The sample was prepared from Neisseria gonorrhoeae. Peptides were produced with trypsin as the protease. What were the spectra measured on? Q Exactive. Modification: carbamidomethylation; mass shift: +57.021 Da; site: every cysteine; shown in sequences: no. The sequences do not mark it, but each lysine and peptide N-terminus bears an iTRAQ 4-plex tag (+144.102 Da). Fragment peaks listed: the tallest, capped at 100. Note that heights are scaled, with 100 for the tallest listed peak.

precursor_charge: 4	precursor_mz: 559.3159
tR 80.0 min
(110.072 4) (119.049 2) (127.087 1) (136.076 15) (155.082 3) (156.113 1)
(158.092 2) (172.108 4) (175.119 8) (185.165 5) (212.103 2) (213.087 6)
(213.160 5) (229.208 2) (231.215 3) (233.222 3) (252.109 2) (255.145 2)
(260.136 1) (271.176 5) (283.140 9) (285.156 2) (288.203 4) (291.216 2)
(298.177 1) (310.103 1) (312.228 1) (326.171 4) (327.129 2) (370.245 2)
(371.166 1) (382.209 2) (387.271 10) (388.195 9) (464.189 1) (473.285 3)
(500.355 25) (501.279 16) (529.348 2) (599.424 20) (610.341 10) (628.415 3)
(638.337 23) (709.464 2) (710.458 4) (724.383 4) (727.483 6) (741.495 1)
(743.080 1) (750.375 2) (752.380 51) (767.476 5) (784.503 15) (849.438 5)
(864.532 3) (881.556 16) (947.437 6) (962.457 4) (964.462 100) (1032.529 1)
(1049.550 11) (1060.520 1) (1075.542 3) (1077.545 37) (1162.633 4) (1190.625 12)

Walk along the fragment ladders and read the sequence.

The neutral mass of the precursor (m/z 559.3159, 4+) is 2233.234 Da.

y series read C-terminus first; origin at water plus a proton (19.018):
y1 175.119: +156.101 = R
y2 288.203: +113.084 = L/I
y3 387.271: +99.068 = V
y4 500.355: +113.084 = L/I
y5 599.424: +99.069 = V
y6 727.483: +128.059 = Q
y7 784.503: +57.020 = G
y8 881.556: +97.053 = P
Difference between MH+ and the last y ion: 1352.69 = an open gap

Start at 1.007 (a proton) and follow the b series from the N-terminus:
b1 260.136: +259.129 = D with the terminal +144.10
b2 388.195: +128.059 = Q
b3 501.279: +113.084 = L/I
b4 638.337: +137.058 = H
b5 752.380: +114.043 = N
b6 849.438: +97.058 = P
b7 964.462: +115.024 = D
b8 1077.545: +113.083 = L/I
b9 1190.625: +113.080 = L/I

Given the precursor mass, the b ion at 1190.625 and the y ion at 881.556 break bonds that are 163.07 apart: Y

With a calculated mass of 2233.234 Da, DQIHNPDLIYPGQVLVLR is the matched peptide. These steps cannot tell L from I.

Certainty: confident
Assigned peaks:
y1: 175.119
y2: 288.203
y3: 387.271
y4: 500.355
y5: 599.424
y6: 727.483
y7: 784.503
y8: 881.556
b1: 260.136
b2: 388.195
b3: 501.279
b4: 638.337
b5: 752.380
b6: 849.438
b7: 964.462
b8: 1077.545
b9: 1190.625
y1-NH3: 158.092
y2-NH3: 271.176
y3-NH3: 370.245
y6-NH3: 710.458
y7-NH3: 767.476
y8-NH3: 864.532
b2-NH3: 371.166
b7-NH3: 947.437
b8-NH3: 1060.520
a3: 473.285
a4: 610.341
a5: 724.383
a8: 1049.550
a9: 1162.633
internal PG-CO: 127.087
internal PG: 155.082
internal VL-CO: 185.165
internal NP: 212.103
internal PD: 213.087
internal VL: 213.160
internal HN: 252.109
internal PGQ: 283.140
internal GQV: 285.156
internal VLV: 312.228
internal PDL: 326.171
internal NPD: 327.129
internal PGQV: 382.209
internal HNPD: 464.189
Imm-H: 110.072
Imm-Y: 136.076